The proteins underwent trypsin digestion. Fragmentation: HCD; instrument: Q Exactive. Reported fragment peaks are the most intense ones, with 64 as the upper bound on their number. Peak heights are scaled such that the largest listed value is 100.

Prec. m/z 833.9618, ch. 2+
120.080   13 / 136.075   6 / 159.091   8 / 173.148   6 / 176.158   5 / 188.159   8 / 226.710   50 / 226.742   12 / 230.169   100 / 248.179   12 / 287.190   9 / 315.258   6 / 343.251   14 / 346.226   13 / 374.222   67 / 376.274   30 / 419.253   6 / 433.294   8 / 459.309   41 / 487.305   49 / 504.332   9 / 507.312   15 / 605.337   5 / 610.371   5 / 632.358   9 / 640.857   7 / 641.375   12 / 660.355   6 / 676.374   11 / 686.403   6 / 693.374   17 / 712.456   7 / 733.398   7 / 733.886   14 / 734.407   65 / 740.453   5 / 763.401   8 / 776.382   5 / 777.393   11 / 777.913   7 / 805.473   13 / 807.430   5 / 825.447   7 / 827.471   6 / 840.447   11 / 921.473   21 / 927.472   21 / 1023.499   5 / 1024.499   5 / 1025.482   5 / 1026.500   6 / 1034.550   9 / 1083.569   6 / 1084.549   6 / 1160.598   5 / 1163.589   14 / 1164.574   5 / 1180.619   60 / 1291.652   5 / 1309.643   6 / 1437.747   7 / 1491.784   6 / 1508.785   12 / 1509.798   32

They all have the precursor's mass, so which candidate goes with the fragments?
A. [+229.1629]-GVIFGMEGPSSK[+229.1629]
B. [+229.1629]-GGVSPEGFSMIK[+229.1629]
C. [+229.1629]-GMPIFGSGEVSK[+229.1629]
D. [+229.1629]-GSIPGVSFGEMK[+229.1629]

D fits best.

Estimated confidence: very high
Fragment ions:
ion	m/z
imm(F)	120.080
cleaved tag	230.169
b(1)	287.190
a(2)	346.226
b(2)	374.222
y(1)	376.274
a(3)	459.309
b(3)	487.305
y(2)	507.312
b(5)	641.375
y(4)	693.374
a(6)	712.456
b(6)	740.453
parent-17^2	825.447
b(7)	827.471
y(5)	840.447
y(6)	927.472
y(8)	1083.569
b(10)	1160.598
y(9)-17	1163.589
y(9)-17+i	1164.574
y(9)	1180.619
b(11)	1291.652